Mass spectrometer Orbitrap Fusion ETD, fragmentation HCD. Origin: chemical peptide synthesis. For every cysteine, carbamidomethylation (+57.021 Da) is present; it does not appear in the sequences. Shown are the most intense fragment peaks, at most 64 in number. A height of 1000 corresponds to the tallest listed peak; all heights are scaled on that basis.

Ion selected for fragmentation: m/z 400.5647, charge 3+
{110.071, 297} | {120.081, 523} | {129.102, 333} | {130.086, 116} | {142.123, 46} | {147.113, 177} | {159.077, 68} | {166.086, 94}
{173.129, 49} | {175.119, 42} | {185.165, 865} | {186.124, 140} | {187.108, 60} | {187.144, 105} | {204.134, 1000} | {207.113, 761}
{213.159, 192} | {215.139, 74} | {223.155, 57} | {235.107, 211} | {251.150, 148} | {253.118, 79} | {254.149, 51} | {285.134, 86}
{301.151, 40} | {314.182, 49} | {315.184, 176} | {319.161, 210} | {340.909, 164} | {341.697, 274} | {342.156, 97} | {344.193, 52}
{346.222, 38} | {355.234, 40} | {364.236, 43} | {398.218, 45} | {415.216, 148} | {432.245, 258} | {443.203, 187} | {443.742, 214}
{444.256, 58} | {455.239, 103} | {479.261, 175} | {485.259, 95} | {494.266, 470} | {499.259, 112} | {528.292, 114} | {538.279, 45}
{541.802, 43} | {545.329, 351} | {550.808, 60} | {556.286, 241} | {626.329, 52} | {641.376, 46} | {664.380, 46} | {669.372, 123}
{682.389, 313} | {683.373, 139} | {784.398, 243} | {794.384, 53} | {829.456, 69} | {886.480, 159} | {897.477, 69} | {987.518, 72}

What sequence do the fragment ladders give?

Precursor at m/z 400.5647 and 3+, hence neutral mass 1198.672 Da.

y series, C-terminal residue first, counted from water plus a proton (19.018):
y1 147.113: +128.095 = K
y2 204.134: +57.021 = G
y3 319.161: +115.027 = D
y4 432.245: +113.084 = L/I
y5 545.329: +113.084 = L/I
y6 682.389: +137.060 = H
y7 829.456: +147.067 = F
y8 886.480: +57.024 = G
y9 987.518: +101.038 = T
Difference between MH+ and the last y ion: 212.16 = a gap that fits L/I + V (order open)

Reading, N- to C-terminus: (212.16 Da)TGFHLLDGK (unresolved stretches are given as masses). Leu and Ile weigh the same, so both are written L.

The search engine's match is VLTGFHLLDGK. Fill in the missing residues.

212.16 Da is VL, whose residues add up to 212.152.
Whole peptide: calculated 1198.671 Da, measured 1198.672.

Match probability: 99%
Fragment ions: 110.071 immonium H, 120.081 immonium F, 129.102 y1-H2O, 130.086 y1-NH3, 147.113 y1, 159.077 internal TG, 185.165 a2, 186.124 y2-H2O, 187.108 y2-NH3, 187.144 internal LT-CO, 204.134 y2, 213.159 b2, 215.139 internal LT, 223.155 internal HL-CO, 251.150 internal HL, 285.134 internal FH, 301.151 y3-H2O, 319.161 y3, 341.697 y6²⁺, 342.156 internal GFH, 364.236 internal HLL, 398.218 internal FHL, 432.245 y4, 443.203 internal TGFH, 443.742 y8²⁺, 455.239 internal GFHL, 479.261 internal HLLD, 485.259 y9-H2O²⁺, 494.266 y9²⁺, 541.802 y10-H2O²⁺, 545.329 y5, 550.808 y10²⁺, 664.380 y6-H2O, 682.389 y6, 829.456 y7, 886.480 y8, 987.518 y9